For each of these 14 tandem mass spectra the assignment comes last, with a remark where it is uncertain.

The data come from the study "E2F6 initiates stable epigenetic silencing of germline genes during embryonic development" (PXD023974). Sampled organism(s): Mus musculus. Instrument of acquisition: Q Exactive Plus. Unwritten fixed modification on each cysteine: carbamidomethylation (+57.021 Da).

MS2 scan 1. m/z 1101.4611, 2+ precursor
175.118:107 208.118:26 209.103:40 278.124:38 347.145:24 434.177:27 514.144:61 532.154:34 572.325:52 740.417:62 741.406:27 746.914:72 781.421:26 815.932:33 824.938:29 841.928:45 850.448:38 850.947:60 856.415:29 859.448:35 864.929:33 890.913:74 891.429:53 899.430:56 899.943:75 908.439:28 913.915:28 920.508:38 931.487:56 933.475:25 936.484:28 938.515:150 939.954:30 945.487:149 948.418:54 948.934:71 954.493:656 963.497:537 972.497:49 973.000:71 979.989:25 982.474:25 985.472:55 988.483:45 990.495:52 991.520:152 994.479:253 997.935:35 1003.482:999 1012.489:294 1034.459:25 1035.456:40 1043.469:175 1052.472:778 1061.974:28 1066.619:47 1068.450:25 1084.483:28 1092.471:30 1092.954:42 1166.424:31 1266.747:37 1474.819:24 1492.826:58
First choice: HAS[Phospho]S[Phospho]S[Phospho]PESLKPTPAPGSRR
Confidence in the match: highly likely
Not ruled out: HAS[Phospho]S[Phospho]SPES[Phospho]LKPTPAPGSRR [less likely]; HAS[Phospho]SS[Phospho]PES[Phospho]LKPTPAPGSRR [less likely]
Localization is not certain.
Labelled peaks, taking the likeliest candidate: y1 175.118, b2 209.103, b3-H3PO4 278.124, y5 572.325, y7 740.417, y14(2+) 746.914, y15-H3PO4(2+) 781.421, y16-H3PO4(2+) 864.929, y16(2+) 913.915, y9-H2O 920.508, y9 938.515, y17-H3PO4(2+) 948.418, y17-H3PO4(2+) iso1 948.934, p-H3PO4(2+) 1052.472, y10 1066.619, p-NH3(2+) 1092.954, b10-H3PO4 1166.424, y14-H2O 1474.819, y14 1492.826

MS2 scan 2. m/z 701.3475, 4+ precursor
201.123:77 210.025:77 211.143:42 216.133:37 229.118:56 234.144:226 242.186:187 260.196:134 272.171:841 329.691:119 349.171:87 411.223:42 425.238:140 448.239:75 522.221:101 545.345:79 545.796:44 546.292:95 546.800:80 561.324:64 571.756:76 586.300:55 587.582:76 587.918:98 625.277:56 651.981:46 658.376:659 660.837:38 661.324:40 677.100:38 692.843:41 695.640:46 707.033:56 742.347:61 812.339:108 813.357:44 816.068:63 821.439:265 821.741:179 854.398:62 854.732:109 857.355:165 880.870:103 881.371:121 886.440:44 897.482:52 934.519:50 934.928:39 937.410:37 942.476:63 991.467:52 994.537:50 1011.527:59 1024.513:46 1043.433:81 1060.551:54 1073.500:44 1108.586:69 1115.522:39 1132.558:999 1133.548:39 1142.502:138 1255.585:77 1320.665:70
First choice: LKSGMS[Phospho]PEQSKTKPDSSIYPLVDSK
Confidence in the match: more likely than not
Not ruled out: LKS[Phospho]GMSPEQSKTKPDSSIYPLVDSK [less likely]; LKSGMSPEQS[Phospho]KTKPDSSIYPLVDSK [less likely]
Localization is not certain.
Labelled peaks, taking the likeliest candidate: internal SI 201.123, internal PL 211.143, y2-H2O 216.133, y2 234.144, b2 242.186, y6(2+) 329.691, y3 349.171, y7(2+) 411.223, internal PLVD 425.238, y4 448.239, y10-H2O(2+) 545.796, y5 561.324, b6-H3PO4 586.300, y6 658.376, y12(2+) 660.837, y19(3+) 707.033, y7 821.439, y23(3+) 854.398, y23(3+) iso1 854.732, y8 934.519, b17(2+) 934.928, b18-H3PO4(2+) 942.476, b18(2+) 991.467, y18(2+) 1011.527, y10 1108.586, y12 1320.665

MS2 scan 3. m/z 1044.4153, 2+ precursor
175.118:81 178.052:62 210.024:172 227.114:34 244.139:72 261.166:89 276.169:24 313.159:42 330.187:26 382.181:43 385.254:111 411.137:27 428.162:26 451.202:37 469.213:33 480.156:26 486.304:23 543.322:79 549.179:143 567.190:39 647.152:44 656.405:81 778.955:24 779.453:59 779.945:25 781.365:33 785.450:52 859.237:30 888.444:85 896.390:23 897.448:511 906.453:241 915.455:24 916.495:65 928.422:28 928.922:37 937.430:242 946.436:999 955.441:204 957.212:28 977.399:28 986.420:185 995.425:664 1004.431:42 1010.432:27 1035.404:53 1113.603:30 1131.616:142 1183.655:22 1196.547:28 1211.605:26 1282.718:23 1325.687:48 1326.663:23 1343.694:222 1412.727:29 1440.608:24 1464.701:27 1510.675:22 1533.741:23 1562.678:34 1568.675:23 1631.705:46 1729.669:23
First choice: SRS[Phospho]S[Phospho]S[Phospho]PDSKMELGTPLR
Confidence in the match: highly likely
Labelled peaks: y1 175.118, b2-NH3 227.114, b2 244.139, b3-H3PO4 313.159, y3 385.254, b3 411.137, b4-H3PO4 480.156, y4 486.304, y5 543.322, b5-H3PO4 647.152, y6 656.405, y7 785.450, b7-H3PO4 859.237, y8 916.495, b7 957.212, p-H3PO4(2+) 995.425, p-H2O(2+) 1035.404, y10-H2O 1113.603, y10 1131.616, y12-H2O 1325.687, y12-NH3 1326.663, y12 1343.694, y13-H3PO4 1412.727

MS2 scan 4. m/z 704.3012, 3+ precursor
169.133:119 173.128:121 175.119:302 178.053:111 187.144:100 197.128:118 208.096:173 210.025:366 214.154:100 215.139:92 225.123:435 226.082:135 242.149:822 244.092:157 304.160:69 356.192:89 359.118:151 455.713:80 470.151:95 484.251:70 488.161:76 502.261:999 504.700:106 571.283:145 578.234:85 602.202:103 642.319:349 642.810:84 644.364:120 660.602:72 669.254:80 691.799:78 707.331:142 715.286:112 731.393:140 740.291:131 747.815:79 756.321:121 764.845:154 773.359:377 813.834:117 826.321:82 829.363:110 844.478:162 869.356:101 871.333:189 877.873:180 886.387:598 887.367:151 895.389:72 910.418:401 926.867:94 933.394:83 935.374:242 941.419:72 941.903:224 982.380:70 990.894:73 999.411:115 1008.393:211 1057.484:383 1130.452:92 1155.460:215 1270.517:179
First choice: LQNEDENIFHMAS[Phospho]PTER
Confidence in the match: almost certain
Labelled peaks: y1 175.119, a2 214.154, b2-NH3 225.123, internal NE-H2O 226.082, b2 242.149, internal NE 244.092, y2 304.160, b3 356.192, internal NED 359.118, y8-H3PO4(2+) 455.713, y4-H2O 484.251, internal NEDE 488.161, y4 502.261, y8(2+) 504.700, y5-H3PO4 571.283, y9(2+) 578.234, y6-H3PO4 642.319, y11-H3PO4(2+) 642.810, y5 669.254, y11(2+) 691.799, y12-H3PO4(2+) 707.331, y6 740.291, y12(2+) 756.321, y13-H3PO4(2+) 764.845, y7-H3PO4 773.359, y13(2+) 813.834, b7-NH3 826.321, y14-H3PO4(2+) 829.363, y14-H2O(2+) 869.356, y7 871.333, y15-H3PO4(2+) 886.387, y8-H3PO4 910.418, y15-NH3(2+) 926.867, y15(2+) 935.374, y16-NH3(2+) 990.894, y16(2+) 999.411, y8 1008.393, y9-H3PO4 1057.484, y9 1155.460

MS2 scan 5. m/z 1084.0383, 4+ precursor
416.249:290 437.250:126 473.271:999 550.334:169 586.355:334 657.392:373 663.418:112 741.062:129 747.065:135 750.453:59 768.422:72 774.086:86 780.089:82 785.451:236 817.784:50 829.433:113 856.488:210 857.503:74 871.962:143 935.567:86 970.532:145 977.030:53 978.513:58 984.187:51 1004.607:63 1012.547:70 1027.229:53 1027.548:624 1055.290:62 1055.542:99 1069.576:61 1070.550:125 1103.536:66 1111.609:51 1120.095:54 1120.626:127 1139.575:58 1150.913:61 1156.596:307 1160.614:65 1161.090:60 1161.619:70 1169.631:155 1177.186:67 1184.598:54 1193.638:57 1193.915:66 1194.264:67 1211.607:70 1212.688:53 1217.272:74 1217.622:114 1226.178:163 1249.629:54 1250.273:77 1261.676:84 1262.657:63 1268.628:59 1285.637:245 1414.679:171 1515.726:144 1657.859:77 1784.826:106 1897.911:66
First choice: TVVHLLSGKS[Phospho]PKKSAEPLANTVLAS[Phospho]ETEEEGNAQALGPTAK
Confidence in the match: more likely than not
Not ruled out: TVVHLLSGKSPKKS[Phospho]AEPLANTVLAS[Phospho]ETEEEGNAQALGPTAK [less likely]
Localization is not certain.
Labelled peaks, taking the likeliest candidate: y4 416.249, b4 437.250, y5 473.271, b5 550.334, y6 586.355, y7 657.392, b6 663.418, b21(3+) 747.065, b7 750.453, y8-NH3 768.422, b22(3+) 780.089, y8 785.451, b23(3+) 817.784, y9 856.488, y9 iso1 857.503, b16(2+) 871.962, b9 935.567, y10 970.532, b18(2+) 977.030, b19(2+) 1012.547, y11 1027.548, b20(2+) 1069.576, b21(2+) 1120.095, y12-NH3 1139.575, y12 1156.596, b22-H2O(2+) 1160.614, b22(2+) 1169.631, b23-H3PO4(2+) 1177.186, b23(2+) 1226.178, y13 1285.637, y14 1414.679, y15 1515.726, y18-H3PO4 1784.826, y19-H3PO4 1897.911

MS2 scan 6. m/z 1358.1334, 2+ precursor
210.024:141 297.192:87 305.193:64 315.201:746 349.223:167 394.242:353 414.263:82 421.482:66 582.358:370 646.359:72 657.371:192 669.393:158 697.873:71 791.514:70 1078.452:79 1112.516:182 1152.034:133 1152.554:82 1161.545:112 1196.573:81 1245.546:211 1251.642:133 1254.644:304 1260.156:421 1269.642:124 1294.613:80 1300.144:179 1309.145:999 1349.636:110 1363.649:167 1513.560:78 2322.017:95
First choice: no peptide assigned

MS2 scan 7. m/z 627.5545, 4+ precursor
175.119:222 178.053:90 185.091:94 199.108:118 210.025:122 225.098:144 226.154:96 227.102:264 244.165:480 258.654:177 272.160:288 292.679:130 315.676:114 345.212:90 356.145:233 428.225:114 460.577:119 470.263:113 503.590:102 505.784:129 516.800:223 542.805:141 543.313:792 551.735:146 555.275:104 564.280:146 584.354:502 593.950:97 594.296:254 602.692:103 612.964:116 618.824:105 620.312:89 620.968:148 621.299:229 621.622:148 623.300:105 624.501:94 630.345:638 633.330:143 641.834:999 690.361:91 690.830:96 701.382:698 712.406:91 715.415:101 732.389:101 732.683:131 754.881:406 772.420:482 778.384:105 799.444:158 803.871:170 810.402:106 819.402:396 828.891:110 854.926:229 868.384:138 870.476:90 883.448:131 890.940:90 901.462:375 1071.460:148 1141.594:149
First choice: no confident match

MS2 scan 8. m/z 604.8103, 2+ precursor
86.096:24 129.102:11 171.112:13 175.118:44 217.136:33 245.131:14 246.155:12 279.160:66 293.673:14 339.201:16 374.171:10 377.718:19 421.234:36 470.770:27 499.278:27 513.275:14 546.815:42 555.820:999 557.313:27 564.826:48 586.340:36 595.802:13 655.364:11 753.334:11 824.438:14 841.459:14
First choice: LGVSVS[Phospho]PSRAR
Confidence in the match: almost certain
Labelled peaks: imm(L/I) 86.096, b2 171.112, y1 175.118, y2 246.155, y5(2+) 293.673, b4-H2O 339.201, y7-H3PO4(2+) 377.718, y8-H3PO4(2+) 421.234, y9-H3PO4(2+) 470.770, y10-H3PO4(2+) 499.278, p-H3PO4(2+) 555.820, y5 586.340, p-H2O(2+) 595.802, y6-H3PO4 655.364, y6 753.334, y8-H3PO4 841.459

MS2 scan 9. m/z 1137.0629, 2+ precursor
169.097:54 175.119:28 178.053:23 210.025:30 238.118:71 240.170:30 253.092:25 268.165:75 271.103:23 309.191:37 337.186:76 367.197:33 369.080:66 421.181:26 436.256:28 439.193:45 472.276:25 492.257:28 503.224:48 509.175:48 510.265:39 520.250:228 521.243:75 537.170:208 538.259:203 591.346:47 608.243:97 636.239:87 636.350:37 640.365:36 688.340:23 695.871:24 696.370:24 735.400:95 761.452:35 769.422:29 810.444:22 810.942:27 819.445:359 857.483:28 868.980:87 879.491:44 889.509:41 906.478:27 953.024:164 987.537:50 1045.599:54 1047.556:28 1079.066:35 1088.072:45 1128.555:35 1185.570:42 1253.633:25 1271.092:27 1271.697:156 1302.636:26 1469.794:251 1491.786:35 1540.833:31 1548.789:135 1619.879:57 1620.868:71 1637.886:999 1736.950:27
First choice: no peptide assigned

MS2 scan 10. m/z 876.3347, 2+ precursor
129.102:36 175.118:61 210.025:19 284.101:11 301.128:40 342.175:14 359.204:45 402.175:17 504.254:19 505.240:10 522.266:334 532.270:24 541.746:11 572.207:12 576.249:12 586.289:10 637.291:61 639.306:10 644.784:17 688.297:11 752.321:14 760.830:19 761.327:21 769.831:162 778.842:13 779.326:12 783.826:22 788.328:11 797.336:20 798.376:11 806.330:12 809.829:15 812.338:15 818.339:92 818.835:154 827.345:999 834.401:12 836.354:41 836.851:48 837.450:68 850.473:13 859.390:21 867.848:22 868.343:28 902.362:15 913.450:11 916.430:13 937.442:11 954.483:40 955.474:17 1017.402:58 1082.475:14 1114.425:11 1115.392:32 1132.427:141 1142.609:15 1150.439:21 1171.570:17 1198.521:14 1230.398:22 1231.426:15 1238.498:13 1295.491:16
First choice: DYSHS[Phospho]SSRDDYPSR
Confidence in the match: highly likely
Labelled peaks: y1 175.118, y3-NH3 342.175, y3 359.204, y4-H2O 504.254, y4-NH3 505.240, y4 522.266, y9(2+) 541.746, b5-H3PO4 572.207, y10-H3PO4(2+) 576.249, y5 637.291, y11-H3PO4(2+) 644.784, y12-H3PO4(2+) 688.297, y6 752.321, y13-H3PO4(2+) 769.831, y13-H2O(2+) 809.829, p-H3PO4(2+) 827.345, b8-H3PO4 902.362, b9-H3PO4 1017.402, y9 1082.475, b9 1115.392, b10-H3PO4 1132.427, b10 1230.398, b11-H3PO4 1295.491

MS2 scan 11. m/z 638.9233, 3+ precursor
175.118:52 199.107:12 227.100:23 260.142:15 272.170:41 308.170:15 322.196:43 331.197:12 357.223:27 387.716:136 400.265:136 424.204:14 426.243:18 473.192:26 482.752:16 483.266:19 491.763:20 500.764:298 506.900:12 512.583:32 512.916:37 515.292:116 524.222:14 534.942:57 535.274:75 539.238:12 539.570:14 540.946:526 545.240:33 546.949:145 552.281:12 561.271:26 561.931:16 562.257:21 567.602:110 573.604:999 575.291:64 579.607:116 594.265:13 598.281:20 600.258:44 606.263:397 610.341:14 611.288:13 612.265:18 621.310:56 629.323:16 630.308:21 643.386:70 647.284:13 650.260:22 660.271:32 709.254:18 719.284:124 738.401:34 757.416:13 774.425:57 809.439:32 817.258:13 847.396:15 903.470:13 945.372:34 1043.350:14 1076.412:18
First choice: LSRS[Phospho]GS[Phospho]S[Phospho]PEMKDKPR
Confidence in the match: highly likely
Not ruled out: LS[Phospho]RSGS[Phospho]S[Phospho]PEMKDKPR [less likely]
Localization is not certain.
Labelled peaks, taking the likeliest candidate: y1 175.118, y2 272.170, y5(2+) 322.196, b3 357.223, y6(2+) 387.716, y3 400.265, b4-H3PO4 426.243, b5-H3PO4 483.266, y8-H2O(2+) 491.763, y8(2+) 500.764, y4 515.292, b4 524.222, y9-H3PO4(2+) 535.274, p-H3PO4(3+) 606.263, y5 643.386, y11-H3PO4(2+) 647.284, b6-H3PO4 650.260, y6 774.425, b7-H3PO4 817.258, y7 903.470, b9-H3PO4 1043.350

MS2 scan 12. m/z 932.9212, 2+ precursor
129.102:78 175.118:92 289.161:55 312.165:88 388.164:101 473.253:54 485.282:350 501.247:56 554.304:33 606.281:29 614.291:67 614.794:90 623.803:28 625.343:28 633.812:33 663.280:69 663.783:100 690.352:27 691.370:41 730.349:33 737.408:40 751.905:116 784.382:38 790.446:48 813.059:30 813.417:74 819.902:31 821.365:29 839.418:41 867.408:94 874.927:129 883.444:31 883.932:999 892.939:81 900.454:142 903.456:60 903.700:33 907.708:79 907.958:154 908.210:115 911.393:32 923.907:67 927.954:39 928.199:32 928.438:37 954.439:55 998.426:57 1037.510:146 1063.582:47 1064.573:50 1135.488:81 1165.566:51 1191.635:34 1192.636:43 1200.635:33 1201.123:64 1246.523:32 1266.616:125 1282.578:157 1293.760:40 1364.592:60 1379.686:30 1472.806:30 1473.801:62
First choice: AGAGMITQHSSTAS[Phospho]PVNR
Confidence in the match: almost certain
Labelled peaks: y1 175.118, y2 289.161, b5 388.164, a6 473.253, y4 485.282, b6 501.247, y5-H3PO4 554.304, y6-H3PO4 625.343, y12-H3PO4(2+) 633.812, y13-H3PO4(2+) 690.352, b8 730.349, y15-H3PO4(2+) 784.382, y8-H3PO4 813.417, y16-H3PO4(2+) 819.902, a9 839.418, b9 867.408, p-H3PO4(2+) 883.932, y9-H3PO4 900.454, y8 911.393, p-H2O(2+) 923.907, b10 954.439, y9 998.426, y10-H3PO4 1037.510, y10 1135.488, y11-H3PO4 1165.566, y11-NH3 1246.523, y12-H3PO4 1266.616, b14-H3PO4 1282.578, y12 1364.592

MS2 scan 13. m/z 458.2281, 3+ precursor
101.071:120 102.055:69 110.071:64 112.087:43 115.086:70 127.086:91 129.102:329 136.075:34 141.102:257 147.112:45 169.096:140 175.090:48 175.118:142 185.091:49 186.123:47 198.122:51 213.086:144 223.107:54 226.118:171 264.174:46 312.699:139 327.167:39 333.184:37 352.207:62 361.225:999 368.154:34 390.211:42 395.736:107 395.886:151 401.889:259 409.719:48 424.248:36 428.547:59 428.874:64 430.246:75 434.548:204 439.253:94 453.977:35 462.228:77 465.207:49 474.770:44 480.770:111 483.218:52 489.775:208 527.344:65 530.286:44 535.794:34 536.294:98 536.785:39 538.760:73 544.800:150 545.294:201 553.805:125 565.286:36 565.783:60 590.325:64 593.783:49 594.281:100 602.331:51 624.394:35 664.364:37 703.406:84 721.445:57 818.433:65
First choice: APQTSS[Phospho]PPPVRR
Confidence in the match: highly likely
Labelled peaks: imm(Q) 101.071, imm(R-NH3) 112.087, a2 141.102, b2 169.096, y1 175.118, internal PQ-CO 198.122, internal PQ 226.118, y4(2+) 264.174, y5(2+) 312.699, internal PQT 327.167, y6(2+) 361.225, y7-H3PO4(2+) 395.736, y11(3+) 434.548, y8-H3PO4(2+) 439.253, y9-H3PO4(2+) 489.775, y4 527.344, y9(2+) 538.760, y10-H3PO4(2+) 553.805, y10-H2O(2+) 593.783, y10-NH3(2+) 594.281, y11-H3PO4(2+) 602.331, y5 624.394, y6 721.445

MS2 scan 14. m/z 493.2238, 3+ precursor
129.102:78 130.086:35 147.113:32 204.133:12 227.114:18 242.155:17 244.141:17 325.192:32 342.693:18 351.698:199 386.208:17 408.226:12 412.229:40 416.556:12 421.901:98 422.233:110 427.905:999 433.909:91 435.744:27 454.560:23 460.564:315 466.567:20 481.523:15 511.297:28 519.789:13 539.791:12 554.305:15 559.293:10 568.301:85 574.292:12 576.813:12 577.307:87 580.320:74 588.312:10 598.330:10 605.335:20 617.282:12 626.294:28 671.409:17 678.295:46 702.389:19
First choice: SRVS[Phospho]VS[Phospho]PGRTSGK
Confidence in the match: highly likely
Not ruled out: S[Phospho]RVSVS[Phospho]PGRTSGK [less likely]
Localization is not certain.
Labelled peaks, taking the likeliest candidate: y1-H2O 129.102, y1-NH3 130.086, y1 147.113, y2 204.133, b2-NH3 227.114, b2 244.141, y7-H2O(2+) 342.693, y7(2+) 351.698, y8-H3PO4(2+) 386.208, b4-H3PO4 412.229, y9-H3PO4(2+) 435.744, p-H3PO4(3+) 460.564, b5-H3PO4 511.297, y6-NH3 588.312, y6 605.335, b6-H3PO4 678.295, y7 702.389